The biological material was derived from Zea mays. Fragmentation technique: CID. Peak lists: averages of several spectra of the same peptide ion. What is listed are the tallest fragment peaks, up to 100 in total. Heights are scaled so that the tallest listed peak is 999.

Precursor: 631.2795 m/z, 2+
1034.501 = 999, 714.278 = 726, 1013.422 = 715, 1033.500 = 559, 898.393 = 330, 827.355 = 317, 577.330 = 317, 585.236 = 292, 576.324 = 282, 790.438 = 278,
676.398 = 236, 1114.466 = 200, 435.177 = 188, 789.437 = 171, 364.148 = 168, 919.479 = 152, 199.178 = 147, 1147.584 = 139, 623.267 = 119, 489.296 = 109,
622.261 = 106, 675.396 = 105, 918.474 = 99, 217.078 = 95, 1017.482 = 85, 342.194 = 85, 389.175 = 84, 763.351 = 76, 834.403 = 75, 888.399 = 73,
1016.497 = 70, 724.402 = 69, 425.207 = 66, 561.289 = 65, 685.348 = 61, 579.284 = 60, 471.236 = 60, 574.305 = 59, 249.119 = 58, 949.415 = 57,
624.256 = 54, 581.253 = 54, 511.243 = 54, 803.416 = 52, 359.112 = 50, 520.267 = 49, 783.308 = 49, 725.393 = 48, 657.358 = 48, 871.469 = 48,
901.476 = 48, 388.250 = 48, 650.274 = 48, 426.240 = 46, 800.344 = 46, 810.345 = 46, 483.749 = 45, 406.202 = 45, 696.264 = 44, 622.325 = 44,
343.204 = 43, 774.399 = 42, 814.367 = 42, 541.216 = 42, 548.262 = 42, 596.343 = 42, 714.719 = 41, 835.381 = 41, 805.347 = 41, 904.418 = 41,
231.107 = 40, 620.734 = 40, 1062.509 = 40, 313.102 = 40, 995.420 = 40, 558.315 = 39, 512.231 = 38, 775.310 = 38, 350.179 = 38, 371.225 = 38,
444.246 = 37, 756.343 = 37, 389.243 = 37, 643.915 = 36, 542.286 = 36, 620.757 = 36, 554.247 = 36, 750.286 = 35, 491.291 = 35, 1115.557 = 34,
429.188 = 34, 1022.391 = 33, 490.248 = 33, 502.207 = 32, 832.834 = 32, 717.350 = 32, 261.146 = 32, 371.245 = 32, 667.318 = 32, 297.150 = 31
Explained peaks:
y3 +YSR: 425.207
y4 +C[Carbamidomethyl]: 585.236
y5 +E: 714.278
y6 +I: 827.355
y7 +A: 898.393
y8 +D: 1013.422
y9 +T: 1114.466
b2 +FT: 249.119
b3 +D: 364.148
b4 +A: 435.177
b5 +I: 548.262
y5-H2O: 696.264
y8-H2O: 995.420
b2-H2O: 231.107
a5: 520.267
p-H2O++: 622.261
DAIE internal: 429.188
Sequence: FTDAIEC[Carbamidomethyl]YSR
Confidence: firm, 99%
PTMs: carbamidomethylation on C7; Chemical formula: C54H80N14O19S; Calculated monoisotopic mass: 1260.5445 Da; Explained intensity: 33%; Cleavages seen: 7 of 9; Order taken from the database: Y8-R10